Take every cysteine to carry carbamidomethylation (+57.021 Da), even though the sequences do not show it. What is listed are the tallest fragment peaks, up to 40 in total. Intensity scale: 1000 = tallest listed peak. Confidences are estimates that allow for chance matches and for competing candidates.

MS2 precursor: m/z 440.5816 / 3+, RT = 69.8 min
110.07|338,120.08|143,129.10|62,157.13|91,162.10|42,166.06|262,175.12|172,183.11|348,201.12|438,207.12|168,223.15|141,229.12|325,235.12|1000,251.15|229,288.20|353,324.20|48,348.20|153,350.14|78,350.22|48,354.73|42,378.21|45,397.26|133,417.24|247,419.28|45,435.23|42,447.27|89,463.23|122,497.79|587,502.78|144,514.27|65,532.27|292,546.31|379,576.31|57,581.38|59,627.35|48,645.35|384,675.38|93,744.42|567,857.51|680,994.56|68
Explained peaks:
175.12	y1 +R
288.20	y2 +L
417.24	y3 +Q[+0.9840]
532.27	y4 +D
645.35	y5 +L
744.42	y6 +V
857.51	y7 +L
994.56	y8 +H
497.79	y8++
546.31	y9++ +P
229.12	b2 +LD
463.23	b4 +PH
576.31	b5 +L
675.38	b6 +V
201.12	a2
207.12	PH-CO internal
223.15	HL-CO internal
235.12	PH internal
251.15	HL internal
348.20	PHL internal
350.14	DPH internal
350.22	HLV internal
447.27	PHLV internal
110.07	imm H
Candidate sequences:
* LDPHLVLDQ[+0.9840]LR, 99%
Formula: C59H98N16O18 | Monoisotopic mass: 1318.7245 Da | Error: -1.2 ppm | Matched intensity: 81% | Backbone bonds with an ion: 9 of 10

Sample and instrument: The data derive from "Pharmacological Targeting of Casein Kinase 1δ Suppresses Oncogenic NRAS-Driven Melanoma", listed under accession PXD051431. Organism: Homo sapiens. Experimental condition: material: cells; treatment: bait: FLAG-S-USP46; extract: tandem affinity purification (anti-FLAG then S-protein). Proteins were cut into peptides with trypsin. Precursors were fragmented using HCD; instrument: Q Exactive.